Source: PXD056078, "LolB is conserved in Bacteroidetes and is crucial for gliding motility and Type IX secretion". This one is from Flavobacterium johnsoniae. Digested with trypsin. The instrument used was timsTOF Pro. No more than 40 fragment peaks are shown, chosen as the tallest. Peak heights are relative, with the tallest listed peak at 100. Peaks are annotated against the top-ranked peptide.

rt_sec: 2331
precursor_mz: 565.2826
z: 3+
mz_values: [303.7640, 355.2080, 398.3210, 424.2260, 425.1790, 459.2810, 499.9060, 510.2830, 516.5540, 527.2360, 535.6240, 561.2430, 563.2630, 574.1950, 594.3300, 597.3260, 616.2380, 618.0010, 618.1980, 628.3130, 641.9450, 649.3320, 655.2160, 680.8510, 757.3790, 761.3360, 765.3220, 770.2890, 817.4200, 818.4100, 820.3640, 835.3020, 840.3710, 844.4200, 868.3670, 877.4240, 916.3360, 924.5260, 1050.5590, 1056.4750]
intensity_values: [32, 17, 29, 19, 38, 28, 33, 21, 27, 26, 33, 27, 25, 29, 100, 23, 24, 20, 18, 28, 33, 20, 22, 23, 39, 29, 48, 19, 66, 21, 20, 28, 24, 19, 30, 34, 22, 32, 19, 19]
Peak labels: 877.4240 y7 | 817.4200 b7
Putative peptide: KISMDELINQMDEK - toss-up, 60%